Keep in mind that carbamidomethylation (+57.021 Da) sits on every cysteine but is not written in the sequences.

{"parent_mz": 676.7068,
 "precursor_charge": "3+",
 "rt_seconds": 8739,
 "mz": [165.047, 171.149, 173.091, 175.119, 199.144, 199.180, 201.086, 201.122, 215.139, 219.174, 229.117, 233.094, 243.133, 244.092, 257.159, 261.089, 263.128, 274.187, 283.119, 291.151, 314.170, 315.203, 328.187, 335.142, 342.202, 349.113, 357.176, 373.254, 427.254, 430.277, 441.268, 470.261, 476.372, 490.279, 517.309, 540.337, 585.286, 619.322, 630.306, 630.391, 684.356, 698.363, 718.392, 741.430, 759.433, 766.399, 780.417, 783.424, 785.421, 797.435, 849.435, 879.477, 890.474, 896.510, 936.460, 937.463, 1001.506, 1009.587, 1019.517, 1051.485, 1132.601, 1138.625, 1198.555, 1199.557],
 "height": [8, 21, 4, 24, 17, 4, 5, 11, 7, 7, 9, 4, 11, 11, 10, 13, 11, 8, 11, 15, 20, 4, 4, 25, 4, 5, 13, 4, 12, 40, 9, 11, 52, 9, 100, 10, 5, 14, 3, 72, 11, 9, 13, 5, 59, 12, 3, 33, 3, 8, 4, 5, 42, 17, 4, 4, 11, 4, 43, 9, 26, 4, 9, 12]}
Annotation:
* 175.12 = y1+ +R
* 274.19 = y2+ +V
* 373.25 = y3+ +V
* 430.28 = y4+ +G
* 517.31 = y5+ +S
* 630.39 = y6+ +I
* 759.43 = y7+ +E
* 890.47 = y8+ +M
* 1019.52 = y9+ +E
* 1132.60 = y10+ +I
* 199.14 = b2+ +VV
* 314.17 = b3+ +D
* 427.25 = b4+ +L
* 540.34 = b5+ +L
* 783.42 = b7+ +NE
* 896.51 = b8+ +I
* 1009.59 = b9+ +I
* 1138.63 = b10+ +E
* 257.16 = y2-NH3+
* 741.43 = y7-H2O+
* 1001.51 = y9-H2O+
* 766.40 = b7-NH3+
* 879.48 = b8-NH3+
* 171.15 = a2+
* 201.12 = int. IS
* 215.14 = int. EI-CO
* 229.12 = int. DL
* 233.09 = int. EM-CO
* 243.13 = int. EI
* 244.09 = int. NE
* 261.09 = int. EM
* 328.19 = int. VDL
* 342.20 = int. DLL
* 357.18 = int. LNE
* 441.27 = int. VDLL
* 470.26 = int. LLNE
Rank 1: VVDLLNEIIEMEISGVVR, firm, 99%
Molecular formula: C89H154N22O29S
Theoretical neutral mass: 2027.0973 Da
Mass error: +0.6 ppm
Share of listed intensity explained: 72%
Bonds covered: 15 of 17
Protein: Bacterioferritin (B9G79_11270, A0A1Z3N9G4)
Neutral mass: 2027.099 Da
Residues whose order the peaks leave open: N6-E7

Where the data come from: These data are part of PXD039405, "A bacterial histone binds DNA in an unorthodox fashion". The sample: organism: Bdellovibrio bacteriovorus; material: cells; extract: whole cell extract; method: Q Exactive, HCD, 120 min gradient. Protein cleavage by trypsin. For these spectra the fragmentation method was HCD.